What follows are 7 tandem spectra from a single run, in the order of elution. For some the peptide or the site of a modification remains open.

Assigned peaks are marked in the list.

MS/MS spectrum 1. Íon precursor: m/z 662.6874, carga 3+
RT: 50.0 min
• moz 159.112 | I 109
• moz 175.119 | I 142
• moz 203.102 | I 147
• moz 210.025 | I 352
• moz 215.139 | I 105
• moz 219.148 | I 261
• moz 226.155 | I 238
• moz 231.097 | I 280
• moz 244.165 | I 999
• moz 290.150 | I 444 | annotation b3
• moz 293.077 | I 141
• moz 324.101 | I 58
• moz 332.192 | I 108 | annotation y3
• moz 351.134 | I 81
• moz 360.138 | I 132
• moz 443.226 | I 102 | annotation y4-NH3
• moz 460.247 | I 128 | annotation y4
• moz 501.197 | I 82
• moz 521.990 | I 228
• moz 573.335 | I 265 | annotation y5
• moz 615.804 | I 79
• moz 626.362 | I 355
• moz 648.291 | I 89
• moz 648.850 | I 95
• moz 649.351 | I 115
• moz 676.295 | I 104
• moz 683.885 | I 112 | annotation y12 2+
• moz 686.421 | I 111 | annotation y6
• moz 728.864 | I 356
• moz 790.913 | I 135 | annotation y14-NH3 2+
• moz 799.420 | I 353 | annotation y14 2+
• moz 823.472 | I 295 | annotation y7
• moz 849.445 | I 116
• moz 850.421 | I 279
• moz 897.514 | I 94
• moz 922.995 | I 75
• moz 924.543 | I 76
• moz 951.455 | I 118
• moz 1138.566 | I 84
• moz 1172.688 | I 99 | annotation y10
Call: AAFVC[+57.0215]AGHHIVHIIQGQK
Confidence: 0.99
Alternative assignments: none found
Intensity explained: 29% | Protein match: Hemopexin (hpxb, A0A1S3MVQ2) | Protein positions: 351-368 | Species: Salmo salar | Precursor neutral mass: 1985.040 Da | Specificity: one end was not made by the enzyme | Order not shown by the fragments: A1-F3, C5-A6, G7-H8, H9-V11, G16-K18

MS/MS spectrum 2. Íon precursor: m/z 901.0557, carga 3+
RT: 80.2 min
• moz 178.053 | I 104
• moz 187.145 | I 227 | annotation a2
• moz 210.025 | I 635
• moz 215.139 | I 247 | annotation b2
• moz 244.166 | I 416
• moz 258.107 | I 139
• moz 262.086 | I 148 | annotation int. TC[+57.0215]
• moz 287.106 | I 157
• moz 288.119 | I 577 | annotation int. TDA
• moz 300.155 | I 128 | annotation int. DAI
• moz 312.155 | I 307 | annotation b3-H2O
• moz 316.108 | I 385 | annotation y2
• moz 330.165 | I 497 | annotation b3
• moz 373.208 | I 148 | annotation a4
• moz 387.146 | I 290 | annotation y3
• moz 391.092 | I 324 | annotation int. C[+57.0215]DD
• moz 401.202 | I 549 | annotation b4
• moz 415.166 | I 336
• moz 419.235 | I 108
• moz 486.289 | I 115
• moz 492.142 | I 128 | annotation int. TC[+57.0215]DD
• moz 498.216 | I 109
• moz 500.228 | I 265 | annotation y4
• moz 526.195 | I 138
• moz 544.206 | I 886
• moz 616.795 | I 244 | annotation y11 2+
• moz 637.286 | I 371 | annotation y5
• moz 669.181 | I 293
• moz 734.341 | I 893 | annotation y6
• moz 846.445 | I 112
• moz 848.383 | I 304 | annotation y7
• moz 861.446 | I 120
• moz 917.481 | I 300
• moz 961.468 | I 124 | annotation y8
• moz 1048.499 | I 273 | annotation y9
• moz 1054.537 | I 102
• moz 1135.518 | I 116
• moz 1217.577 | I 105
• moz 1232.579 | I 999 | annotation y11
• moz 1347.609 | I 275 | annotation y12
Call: LTDAIDATC[+57.0215]DDYDPSSINPHIAHC[+57.0215]
Confidence: 0.99
Alternative assignments: none found
Intensity explained: 64% | Precursor neutral mass: 2700.145 Da | Specificity: one end was not made by the enzyme | Order not shown by the fragments: L1-T2, I5-Y12, P14-S15, H23-C24

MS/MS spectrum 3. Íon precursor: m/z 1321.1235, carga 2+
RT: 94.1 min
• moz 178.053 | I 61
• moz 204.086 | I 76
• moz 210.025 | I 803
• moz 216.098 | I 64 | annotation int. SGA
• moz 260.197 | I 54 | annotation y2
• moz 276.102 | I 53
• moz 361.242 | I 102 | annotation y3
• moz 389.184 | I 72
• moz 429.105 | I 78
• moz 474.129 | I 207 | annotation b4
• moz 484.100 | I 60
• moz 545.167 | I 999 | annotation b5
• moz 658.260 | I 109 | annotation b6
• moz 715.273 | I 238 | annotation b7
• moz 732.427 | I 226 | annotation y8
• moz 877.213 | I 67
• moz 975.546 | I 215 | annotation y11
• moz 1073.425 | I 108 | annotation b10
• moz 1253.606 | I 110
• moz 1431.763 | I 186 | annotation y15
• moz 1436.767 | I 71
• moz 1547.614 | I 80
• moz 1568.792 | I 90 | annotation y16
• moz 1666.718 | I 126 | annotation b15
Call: C[+57.0215]DTN[-17.0265]ALGMNIHNQVDGSVGSGAVTIK
Confidence: 0.35
Alternative assignments: none found
Precursor neutral mass: 2640.232 Da

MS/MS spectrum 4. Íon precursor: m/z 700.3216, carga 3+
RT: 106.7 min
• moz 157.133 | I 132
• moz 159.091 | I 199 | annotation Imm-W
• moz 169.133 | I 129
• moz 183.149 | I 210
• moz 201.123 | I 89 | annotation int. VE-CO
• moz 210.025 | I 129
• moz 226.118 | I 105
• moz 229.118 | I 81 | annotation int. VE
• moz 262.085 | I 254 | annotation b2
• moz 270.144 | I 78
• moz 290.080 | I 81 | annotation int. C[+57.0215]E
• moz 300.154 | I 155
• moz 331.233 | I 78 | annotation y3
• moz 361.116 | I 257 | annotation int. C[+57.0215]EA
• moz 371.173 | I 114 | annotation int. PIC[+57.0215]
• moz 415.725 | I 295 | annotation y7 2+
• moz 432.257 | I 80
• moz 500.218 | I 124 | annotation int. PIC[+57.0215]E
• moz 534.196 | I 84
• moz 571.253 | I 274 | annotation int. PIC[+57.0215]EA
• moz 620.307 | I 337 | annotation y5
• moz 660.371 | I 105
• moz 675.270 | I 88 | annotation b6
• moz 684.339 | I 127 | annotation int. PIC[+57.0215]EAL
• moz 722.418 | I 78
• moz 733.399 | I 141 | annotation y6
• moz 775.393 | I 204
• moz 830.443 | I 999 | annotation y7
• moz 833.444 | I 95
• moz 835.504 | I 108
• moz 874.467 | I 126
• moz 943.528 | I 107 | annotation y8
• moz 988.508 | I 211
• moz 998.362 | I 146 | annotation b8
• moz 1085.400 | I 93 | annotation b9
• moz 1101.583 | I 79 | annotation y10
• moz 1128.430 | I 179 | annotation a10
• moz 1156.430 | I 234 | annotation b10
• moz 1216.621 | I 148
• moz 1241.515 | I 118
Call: TC[+57.0215]VEQGWDSALPIC[+57.0215]EALK plus a sodium ion in place of a proton (+21.982 Da), site not determined
Confidence: 0.90
Alternative assignments: none found
Protein match: Complement factor H (LOC106595673, A0ABM3CBC1) | Protein positions: 130-147 | Species: Salmo salar | Precursor neutral mass: 2097.943 Da

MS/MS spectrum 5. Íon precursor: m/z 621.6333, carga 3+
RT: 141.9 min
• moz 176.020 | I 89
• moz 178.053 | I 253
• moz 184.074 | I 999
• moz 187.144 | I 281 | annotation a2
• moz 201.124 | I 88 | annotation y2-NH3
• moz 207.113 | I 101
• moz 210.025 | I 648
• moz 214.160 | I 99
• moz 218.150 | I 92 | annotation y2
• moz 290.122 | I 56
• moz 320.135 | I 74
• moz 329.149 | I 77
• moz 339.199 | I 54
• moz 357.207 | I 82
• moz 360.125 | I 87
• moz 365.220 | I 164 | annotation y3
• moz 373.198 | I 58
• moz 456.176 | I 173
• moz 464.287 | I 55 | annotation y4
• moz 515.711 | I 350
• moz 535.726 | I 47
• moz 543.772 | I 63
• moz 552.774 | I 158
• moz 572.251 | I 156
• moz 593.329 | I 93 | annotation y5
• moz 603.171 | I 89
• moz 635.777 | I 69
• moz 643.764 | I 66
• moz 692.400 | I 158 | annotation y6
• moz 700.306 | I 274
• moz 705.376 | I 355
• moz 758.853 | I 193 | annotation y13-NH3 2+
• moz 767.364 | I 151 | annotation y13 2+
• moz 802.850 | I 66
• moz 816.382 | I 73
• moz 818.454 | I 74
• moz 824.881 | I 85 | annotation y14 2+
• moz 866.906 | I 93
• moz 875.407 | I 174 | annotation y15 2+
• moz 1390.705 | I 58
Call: LTDNSLDNFLVEVFAK with a calcium ion in place of two protons (+37.947 Da) (unlocalised)
Confidence: 0.90
Alternative assignments: none found
Protein match: Inter-alpha-trypsin inhibitor heavy chain H3 (LOC106565822, A0A1S3LD30) | Protein positions: 517-532 | Species: Salmo salar | Precursor neutral mass: 1861.878 Da

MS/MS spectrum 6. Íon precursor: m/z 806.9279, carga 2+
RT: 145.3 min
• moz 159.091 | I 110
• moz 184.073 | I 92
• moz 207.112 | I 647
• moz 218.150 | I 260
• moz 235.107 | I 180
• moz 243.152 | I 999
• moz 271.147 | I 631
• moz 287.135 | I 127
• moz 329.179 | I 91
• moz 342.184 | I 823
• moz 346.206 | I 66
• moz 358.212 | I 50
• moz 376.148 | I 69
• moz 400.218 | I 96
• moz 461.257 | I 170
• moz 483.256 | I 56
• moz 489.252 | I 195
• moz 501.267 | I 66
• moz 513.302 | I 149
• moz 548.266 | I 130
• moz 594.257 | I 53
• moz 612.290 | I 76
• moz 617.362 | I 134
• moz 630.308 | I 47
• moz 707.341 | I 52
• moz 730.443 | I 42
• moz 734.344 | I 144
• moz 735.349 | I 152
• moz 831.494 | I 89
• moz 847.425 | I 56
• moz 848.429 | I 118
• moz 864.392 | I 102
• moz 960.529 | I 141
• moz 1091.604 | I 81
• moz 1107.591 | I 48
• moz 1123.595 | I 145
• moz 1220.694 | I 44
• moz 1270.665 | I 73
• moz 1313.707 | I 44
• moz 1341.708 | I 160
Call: none found
Precursor neutral mass: 1611.841 Da

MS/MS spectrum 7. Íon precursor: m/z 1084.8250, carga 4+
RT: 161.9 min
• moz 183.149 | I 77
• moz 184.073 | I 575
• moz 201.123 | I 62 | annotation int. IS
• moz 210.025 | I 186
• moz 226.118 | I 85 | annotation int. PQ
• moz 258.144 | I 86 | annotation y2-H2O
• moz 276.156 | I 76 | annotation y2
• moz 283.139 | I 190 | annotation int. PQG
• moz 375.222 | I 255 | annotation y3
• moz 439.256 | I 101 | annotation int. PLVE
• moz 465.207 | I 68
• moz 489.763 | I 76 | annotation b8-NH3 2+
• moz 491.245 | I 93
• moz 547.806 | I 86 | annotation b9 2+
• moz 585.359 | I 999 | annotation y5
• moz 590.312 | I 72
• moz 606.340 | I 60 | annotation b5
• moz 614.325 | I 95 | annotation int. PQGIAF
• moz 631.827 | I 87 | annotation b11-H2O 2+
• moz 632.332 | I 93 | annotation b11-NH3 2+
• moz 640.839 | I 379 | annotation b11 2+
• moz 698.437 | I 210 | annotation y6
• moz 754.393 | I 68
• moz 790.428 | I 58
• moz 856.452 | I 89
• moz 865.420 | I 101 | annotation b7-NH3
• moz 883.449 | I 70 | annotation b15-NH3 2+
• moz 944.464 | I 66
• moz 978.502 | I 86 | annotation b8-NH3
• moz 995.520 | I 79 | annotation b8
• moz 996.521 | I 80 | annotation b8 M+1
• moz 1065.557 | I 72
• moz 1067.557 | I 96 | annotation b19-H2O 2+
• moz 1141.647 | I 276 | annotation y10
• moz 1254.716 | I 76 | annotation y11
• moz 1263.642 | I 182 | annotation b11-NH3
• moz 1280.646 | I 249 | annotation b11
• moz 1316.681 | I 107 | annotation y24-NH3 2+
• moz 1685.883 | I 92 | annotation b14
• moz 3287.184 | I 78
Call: QLVQHFEIVADIYEPQGIAFLEAYGTFISNELLPLVEK picked at isotope +2
Confidence: 0.90
Alternative assignments: none found
Intensity explained: 75% | Protein match: Inter-alpha-trypsin inhibitor heavy chain H3 (LOC106582936, A0A1S3P3C3) | Protein positions: 187-224 | Species: Salmo salar | Precursor neutral mass: 4335.271 Da (M+2 peak) | Order not shown by the fragments: Q1-H5, F6-I8, A10-D11, I12-E14, P15-F27, S29-L32, P34-L35, E37-K38

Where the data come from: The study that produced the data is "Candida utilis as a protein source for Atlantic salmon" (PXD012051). Origin (species): Salmo salar. Peptides were generated by digestion with trypsin. MS instrument: Q Exactive.